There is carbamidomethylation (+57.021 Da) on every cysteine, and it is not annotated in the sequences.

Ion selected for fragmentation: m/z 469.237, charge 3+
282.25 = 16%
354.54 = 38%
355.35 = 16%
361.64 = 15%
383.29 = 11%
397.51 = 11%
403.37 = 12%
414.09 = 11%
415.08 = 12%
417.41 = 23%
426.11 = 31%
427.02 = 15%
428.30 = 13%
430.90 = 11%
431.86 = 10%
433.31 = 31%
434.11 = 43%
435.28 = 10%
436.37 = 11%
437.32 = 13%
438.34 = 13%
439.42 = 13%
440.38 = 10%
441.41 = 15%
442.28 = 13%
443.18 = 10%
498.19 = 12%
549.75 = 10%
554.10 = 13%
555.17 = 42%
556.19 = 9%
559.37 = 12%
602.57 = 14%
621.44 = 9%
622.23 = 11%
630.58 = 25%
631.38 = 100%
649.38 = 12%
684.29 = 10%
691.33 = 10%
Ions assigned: 282.25 is y2+, 383.29 is y3+, 498.19 is y4+, 555.17 is y5+, 684.29 is y6+, 559.37 is y10++, 631.38 is y12++, 361.64 is b8++, 426.11 is b9++, 556.19 is y5+ isotope
Suggested sequence: GSGSR[Label:13C(6)15N(4)]PGIEGDTPR[Label:13C(6)15N(4)] (99%)
Chemical formula: C43[13C]12H92N12[15N]8O22
Calculated monoisotopic mass: 1404.6860 Da
Bonds covered: 7 of 13
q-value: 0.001
From protein: Isoform LCRMP-4 of Dihydropyrimidinase-related protein 3 (DPYSL3, Q14195-2)
Position in protein: 74-87
Species: Homo sapiens
Precursor neutral mass: 1404.689 Da
Order not shown by the fragments: G1-S2, G3-S4, R5-I8, P13-R14

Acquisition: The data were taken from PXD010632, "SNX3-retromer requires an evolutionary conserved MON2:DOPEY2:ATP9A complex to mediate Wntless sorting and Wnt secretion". The sample material stems from Homo sapiens. Experimental condition: strain: RPE-1; material: cell lysate; extract: GFP nanotrap immunoprecipitation; silac channels: GFP (light), GFP-SNX3 (medium), GFP-SNX12 (heavy). Protease: trypsin. MS instrument: LTQ Orbitrap Velos | fragmentation: CID. Low-resolution MS/MS; allow 0.5 m/z on fragment masses.